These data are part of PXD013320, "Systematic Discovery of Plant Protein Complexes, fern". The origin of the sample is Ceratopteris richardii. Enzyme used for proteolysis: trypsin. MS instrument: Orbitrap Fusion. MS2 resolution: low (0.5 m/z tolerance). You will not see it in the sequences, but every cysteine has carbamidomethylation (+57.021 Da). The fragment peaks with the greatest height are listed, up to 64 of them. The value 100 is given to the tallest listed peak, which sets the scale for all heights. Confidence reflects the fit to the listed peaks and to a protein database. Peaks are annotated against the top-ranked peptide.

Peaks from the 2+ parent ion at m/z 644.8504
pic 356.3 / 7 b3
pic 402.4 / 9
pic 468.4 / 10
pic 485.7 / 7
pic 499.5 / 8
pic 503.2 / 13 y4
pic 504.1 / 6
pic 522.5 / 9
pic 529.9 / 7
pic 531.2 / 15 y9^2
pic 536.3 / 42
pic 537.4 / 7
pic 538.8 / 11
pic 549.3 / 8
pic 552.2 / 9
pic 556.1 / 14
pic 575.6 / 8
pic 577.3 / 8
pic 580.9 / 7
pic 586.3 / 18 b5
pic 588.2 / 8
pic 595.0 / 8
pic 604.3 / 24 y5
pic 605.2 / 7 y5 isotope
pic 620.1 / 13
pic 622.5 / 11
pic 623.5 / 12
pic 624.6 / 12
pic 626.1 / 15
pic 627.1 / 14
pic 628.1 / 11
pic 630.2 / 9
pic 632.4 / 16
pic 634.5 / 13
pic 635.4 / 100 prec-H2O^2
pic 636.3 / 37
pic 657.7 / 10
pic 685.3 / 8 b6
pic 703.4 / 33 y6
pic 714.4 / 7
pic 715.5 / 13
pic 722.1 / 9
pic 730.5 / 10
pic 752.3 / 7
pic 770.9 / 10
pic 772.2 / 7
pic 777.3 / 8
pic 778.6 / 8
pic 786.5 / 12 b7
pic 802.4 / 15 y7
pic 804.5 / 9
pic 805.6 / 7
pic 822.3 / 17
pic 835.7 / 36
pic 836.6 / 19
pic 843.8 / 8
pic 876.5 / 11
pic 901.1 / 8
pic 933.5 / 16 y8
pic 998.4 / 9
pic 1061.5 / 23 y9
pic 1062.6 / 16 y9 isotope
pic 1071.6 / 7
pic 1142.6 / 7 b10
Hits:
1. NIQMVVTDIQK	very strong
Molecular formula: C55H97N15O18S
Matched intensity: 35%
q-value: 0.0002
Protein's organism: Ceratopteris richardii
Precursor neutral mass: 1287.686 Da